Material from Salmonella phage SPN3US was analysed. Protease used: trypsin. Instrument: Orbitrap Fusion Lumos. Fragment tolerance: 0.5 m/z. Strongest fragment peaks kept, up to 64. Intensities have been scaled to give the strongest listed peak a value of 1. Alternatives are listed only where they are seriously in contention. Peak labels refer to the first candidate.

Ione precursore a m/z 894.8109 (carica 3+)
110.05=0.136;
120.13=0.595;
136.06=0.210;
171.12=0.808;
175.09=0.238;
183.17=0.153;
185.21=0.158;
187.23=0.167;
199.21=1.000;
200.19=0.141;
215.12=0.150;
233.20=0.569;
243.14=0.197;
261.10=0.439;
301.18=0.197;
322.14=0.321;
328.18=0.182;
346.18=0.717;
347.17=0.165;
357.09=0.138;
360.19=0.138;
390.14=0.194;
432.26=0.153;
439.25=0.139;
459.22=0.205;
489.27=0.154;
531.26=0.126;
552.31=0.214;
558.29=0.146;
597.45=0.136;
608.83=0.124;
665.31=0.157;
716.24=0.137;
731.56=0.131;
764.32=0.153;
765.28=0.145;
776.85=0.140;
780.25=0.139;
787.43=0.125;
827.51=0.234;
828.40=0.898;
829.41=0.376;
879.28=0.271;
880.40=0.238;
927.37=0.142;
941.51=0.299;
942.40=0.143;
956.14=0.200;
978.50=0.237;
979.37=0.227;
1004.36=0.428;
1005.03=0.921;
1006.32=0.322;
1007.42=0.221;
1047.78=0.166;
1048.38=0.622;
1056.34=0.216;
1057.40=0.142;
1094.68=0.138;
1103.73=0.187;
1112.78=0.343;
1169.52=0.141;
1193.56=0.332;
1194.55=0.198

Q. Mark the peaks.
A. 199.21 -> b2, 1005.03 -> y19 2+, 828.40 -> y8, 171.12 -> a2, 346.18 -> b3, 1048.38 -> y20 2+, 120.13 -> imm. F, 1112.78 -> y21 2+, 1193.56 -> y11, 941.51 -> y9, 175.09 -> y1, 827.51 -> y15 2+, 459.22 -> b4, 956.14 -> y18 2+, 1194.55 -> y11 isotope, 328.18 -> b3-H2O or y3-NH3, 432.26 -> y4, 942.40 -> y9 isotope, 927.37 -> y17 2+, 1169.52 -> b22 2+ or y22 2+, 776.85 -> y14 2+, 110.05 -> imm. H, 597.45 -> y11 2+, 531.26 -> y5

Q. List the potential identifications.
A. {"VVFLESPGSITMEVHDIPSIVSAVR": "99%"}

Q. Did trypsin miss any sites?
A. No site was missed.